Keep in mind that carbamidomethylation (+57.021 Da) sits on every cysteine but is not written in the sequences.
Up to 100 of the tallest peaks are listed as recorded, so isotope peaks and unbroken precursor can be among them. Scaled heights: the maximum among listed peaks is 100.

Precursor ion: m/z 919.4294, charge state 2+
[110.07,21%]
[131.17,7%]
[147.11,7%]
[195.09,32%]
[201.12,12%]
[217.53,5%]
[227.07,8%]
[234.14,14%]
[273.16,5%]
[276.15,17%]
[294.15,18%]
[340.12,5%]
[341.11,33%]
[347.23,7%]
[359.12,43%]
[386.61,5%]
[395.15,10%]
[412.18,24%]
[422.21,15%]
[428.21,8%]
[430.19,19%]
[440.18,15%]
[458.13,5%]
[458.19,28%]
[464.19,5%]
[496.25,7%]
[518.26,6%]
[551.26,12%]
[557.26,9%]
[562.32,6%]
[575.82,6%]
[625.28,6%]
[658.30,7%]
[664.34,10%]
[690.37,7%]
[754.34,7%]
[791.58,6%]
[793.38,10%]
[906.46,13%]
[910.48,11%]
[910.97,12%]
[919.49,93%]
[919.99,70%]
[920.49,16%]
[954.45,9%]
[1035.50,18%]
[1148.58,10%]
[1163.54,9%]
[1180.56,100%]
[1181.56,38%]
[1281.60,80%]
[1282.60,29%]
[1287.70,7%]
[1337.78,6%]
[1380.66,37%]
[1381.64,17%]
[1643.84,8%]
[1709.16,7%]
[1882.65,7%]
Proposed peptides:
  EDNVVTPETVEESFSR [90%]
Formula: C77H120N20O32
Theoretical neutral mass: 1836.8378 Da
Matched intensity: 47%
Cleavages seen: 8 of 15
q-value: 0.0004
Taxon: Physcomitrium patens
Neutral mass: 1836.844 Da
Peak assignments:
y10	1180.56
y11	1281.60
b3	359.12
y10 isotope	1181.56
y12	1380.66
b3-H2O	341.11
y11 isotope	1282.60
b4	458.19
a4	430.19
b4-H2O	440.18
int(VT)	201.12
y10-NH3	1163.54
b5	557.26
y8	954.45
b2-H2O	227.07
y6	754.34
y4	496.25
b6	658.30
y5	625.28

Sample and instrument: The sample derives from Physcomitrium patens. The sample: material: protonema; treatment: low light; mixed genotypes: wild type background (plastid roGFP2 sensor line) and gr1 knockout. Protease for the digest: trypsin. The measurements used Q Exactive as the mass spectrometer and HCD for fragmentation.